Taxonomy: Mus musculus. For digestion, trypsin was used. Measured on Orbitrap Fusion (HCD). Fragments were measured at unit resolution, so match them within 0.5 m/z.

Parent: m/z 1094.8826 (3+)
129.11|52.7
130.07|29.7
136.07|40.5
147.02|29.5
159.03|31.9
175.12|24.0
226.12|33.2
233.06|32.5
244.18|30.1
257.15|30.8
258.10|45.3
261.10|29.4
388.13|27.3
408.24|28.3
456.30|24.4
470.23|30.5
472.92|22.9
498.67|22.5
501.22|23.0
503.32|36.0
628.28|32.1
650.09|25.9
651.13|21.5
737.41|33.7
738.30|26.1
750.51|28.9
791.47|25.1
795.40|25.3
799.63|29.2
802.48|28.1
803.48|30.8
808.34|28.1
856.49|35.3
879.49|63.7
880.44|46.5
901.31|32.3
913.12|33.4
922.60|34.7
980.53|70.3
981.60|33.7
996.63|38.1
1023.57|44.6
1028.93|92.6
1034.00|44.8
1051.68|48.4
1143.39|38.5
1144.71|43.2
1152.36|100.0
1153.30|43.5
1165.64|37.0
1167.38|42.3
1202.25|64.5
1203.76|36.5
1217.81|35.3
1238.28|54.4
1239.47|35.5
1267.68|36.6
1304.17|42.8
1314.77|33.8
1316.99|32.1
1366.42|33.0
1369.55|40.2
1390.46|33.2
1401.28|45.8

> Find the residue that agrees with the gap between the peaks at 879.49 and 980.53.
The difference is 101.04, which corresponds to threonine (T), residue mass 101.05.

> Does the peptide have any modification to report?
Negative.

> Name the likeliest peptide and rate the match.
KDPYFVETPYGFQLDLDFVKYVDDIQK
Confidence: 0.99

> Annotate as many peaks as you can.
y1-H2O at 129.11 | immonium Y at 136.07 | y1 at 147.02 | b2-H2O at 226.12 | b2 at 244.18 | y2-H2O at 257.15 | y3 at 388.13 | y4 at 503.32 | b6 at 750.51 | y13(2+) at 799.63 | b7 at 879.49 | y7 at 880.44 | b15(2+) at 901.31 | b8 at 980.53 | b8 iso1 at 981.60 | y19(2+) at 1152.36 | b20(2+) at 1202.25 | y22(2+) at 1316.99 | y23(2+) at 1390.46

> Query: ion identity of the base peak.
For m/z 1152.36, the assignment is y19(2+): the last 19 residues (PYGFQLDLDFVKYVDDIQK), charge 2+.

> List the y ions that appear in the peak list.
y1, y3, y4, y7, y13, y19, y22 and y23.

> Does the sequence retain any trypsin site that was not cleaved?
Uncut after K1 and K20; total 2.